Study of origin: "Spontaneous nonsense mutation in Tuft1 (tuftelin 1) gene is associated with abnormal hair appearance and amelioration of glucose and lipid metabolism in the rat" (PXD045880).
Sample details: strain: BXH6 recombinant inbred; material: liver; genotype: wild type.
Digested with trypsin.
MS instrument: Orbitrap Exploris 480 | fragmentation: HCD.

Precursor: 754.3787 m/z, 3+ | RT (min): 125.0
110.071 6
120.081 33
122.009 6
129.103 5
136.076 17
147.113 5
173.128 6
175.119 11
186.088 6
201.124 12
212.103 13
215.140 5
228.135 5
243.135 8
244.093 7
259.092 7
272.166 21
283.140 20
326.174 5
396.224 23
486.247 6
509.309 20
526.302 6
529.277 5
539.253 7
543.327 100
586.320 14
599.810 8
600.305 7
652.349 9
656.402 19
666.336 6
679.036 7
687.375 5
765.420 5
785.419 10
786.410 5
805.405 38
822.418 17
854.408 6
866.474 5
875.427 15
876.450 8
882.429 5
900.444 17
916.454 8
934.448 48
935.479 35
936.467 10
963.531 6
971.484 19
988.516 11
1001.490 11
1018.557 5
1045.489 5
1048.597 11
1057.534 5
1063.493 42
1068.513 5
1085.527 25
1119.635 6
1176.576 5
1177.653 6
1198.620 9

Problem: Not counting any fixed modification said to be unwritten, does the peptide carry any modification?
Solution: Yes, it carries methylthio (MMTS) blocking on C14.

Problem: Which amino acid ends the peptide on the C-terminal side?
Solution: Arginine, R.

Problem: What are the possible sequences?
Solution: NPAIIFEDANLEEC[+45.9877]IPATVR, 0.90

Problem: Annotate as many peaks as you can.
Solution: {"543.327": "y5", "934.448": "y8", "1063.493": "y9", "805.405": "y7", "120.081": "imm. F", "1085.527": "b10", "396.224": "b4", "272.166": "y5^2", "283.140": "b3", "509.309": "b5", "971.484": "b9", "900.444": "b8", "212.103": "b2", "201.124": "internal TV", "175.119": "y1", "785.419": "b7", "1198.620": "b11", "243.135": "internal LE", "259.092": "internal EE", "173.128": "internal TV-CO", "186.088": "internal AN", "526.302": "y5-NH3", "882.429": "b8-H2O", "228.135": "internal NL", "215.140": "internal LE-CO", "1045.489": "y9-H2O", "1057.534": "a10", "1176.576": "y10"}